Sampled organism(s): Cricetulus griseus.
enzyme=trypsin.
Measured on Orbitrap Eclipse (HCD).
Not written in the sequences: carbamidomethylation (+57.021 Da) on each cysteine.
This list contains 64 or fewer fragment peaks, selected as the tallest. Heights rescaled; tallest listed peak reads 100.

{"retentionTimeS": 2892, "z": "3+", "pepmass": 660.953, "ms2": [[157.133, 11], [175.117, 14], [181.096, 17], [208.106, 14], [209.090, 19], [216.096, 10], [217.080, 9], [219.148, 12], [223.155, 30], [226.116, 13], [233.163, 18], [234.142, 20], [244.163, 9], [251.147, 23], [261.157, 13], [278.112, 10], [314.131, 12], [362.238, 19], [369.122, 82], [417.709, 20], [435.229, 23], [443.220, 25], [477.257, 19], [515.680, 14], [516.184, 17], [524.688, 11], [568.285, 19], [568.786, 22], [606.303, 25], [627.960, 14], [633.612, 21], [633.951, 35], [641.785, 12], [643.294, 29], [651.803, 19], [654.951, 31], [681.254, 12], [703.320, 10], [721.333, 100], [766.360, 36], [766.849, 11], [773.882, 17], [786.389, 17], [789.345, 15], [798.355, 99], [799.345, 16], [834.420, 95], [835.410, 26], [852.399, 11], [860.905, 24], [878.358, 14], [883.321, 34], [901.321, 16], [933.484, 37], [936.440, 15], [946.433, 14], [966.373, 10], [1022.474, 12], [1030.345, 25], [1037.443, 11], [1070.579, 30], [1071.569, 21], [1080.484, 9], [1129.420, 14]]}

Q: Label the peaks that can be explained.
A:
234.142	y2 +SK
362.238	y3 +K
477.257	y4 +D
606.303	y5 +E
721.333	y6 +D
834.420	y7 +I
417.709	y7(2+)
933.484	y8 +V
641.785	y11(2+) +SDM(+15.99)
798.355	y14(2+) +PSE
878.358	y15(2+) +C
226.116	b2 +QP
901.321	b8
703.320	y6-H2O
789.345	y14-H2O(2+)
208.106	b2-H2O
209.090	b2-NH3
369.122	b3-NH3
681.254	b6-H2O
883.321	b8-H2O
1030.345	b9-H2O
1129.420	b10-H2O
654.951	parent-H2O(3+)
217.080	int SE
314.131	int PSE

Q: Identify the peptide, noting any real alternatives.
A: QPCPSESDM(+15.99)VIDEDKSK
Match confidence: 99%

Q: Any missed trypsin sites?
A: 1, on the C-terminal side of K15.

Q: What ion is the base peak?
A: m/z: 721.333 | Ion: y6 | Description: the last 6 residues (DEDKSK), charge 1+